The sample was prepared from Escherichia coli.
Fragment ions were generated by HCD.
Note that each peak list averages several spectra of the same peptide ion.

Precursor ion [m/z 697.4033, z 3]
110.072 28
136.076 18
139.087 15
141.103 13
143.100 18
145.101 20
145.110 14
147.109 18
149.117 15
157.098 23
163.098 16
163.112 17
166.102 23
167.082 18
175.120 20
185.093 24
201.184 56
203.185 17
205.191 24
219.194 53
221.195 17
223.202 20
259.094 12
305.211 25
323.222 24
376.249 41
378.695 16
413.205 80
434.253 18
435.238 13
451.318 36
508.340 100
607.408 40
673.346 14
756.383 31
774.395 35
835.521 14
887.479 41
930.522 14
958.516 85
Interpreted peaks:
mz,ion
451.318,y1
508.340,y2
607.408,y3
835.521,y5
673.346,b4
774.395,b5
887.479,b6
958.516,b7
756.383,b5-H2O
930.522,a7
413.205,int. PSLD
305.211,tag ion
Plausible peptides:
1) (itraq8)-E(pyro)GEATLAPSLDLVGK(itraq8) (0.99)
Modifications: an iTRAQ 8-plex tag on the N-terminus, cyclisation to pyroglutamate on E1 and an iTRAQ 8-plex tag on K15; Chemical formula: C79[13C]14H156N22[15N]2O29; Theoretical neutral mass: 2089.1880 Da; Matched intensity: 46%; Bonds covered: 8 of 14; Protein match: Alkyl hydroperoxide reductase C (ahpC, P0AE08); Location: 172-186; Organism: Escherichia coli